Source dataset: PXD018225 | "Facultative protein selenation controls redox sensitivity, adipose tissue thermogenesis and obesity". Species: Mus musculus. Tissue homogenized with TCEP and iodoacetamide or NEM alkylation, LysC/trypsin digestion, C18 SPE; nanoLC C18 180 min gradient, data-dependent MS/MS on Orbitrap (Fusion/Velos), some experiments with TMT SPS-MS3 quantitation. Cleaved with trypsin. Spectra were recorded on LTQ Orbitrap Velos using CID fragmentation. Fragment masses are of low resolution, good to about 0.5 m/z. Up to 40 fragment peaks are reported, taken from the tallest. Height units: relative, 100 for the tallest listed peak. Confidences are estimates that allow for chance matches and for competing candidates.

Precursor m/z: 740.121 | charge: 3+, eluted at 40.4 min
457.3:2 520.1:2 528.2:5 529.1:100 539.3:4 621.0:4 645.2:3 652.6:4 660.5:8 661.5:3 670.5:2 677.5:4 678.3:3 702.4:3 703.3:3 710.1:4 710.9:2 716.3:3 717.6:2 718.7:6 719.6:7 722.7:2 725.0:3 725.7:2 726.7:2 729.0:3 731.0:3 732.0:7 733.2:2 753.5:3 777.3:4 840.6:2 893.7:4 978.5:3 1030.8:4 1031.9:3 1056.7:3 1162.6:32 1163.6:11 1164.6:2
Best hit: (tmt)-QIK(tmt)LDPSPQTIYK(tmt), probability 0.90
Elemental formula: C94[13C]12H175N20[15N]3O27
Theoretical neutral mass: 2217.3341 Da
Explained intensity: 59%
Source protein: Eukaryotic translation initiation factor 4 gamma 2 (Eif4g2, Q62448)
Residues: 739-751
Protein's organism: Mus musculus
Measured neutral mass: 2217.341 Da
Stretches of unproven order: Q1-D5, P6-S7, P8-Q9, T10-I11, Y12-K13
Marked peaks:
mz,ion
529.1,b5++
539.3,y2
753.5,y4
840.6,b11++
978.5,y6
1056.7,b5
1162.6,y8
1163.6,y8 isotope